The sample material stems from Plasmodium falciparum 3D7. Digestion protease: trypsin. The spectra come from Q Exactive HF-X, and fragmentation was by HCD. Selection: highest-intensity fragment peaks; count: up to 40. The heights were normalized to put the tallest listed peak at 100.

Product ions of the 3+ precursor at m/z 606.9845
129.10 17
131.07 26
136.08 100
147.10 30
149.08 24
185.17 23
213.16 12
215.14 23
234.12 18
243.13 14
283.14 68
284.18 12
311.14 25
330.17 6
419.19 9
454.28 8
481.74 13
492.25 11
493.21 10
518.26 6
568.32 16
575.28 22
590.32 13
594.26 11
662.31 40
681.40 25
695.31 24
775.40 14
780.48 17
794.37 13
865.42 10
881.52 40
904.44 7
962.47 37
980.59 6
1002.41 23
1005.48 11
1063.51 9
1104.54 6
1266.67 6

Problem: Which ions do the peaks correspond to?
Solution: y4 (454.28) | y5 (568.32) | y6 (681.40) | y7 (780.48) | y8 (881.52) | y9 (980.59) | y12 (1266.67) | b2 (311.14) | y1-H2O (129.10) | a2 (283.14) | imm. Y (136.08)

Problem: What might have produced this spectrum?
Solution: {"YFIEGDNVTVINGLHK": "99%"}

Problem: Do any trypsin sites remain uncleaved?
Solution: Zero.

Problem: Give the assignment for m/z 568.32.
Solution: The ion y5 gives the peak at m/z 568.32; it corresponds to the last 5 residues (NGLHK), charge 1+.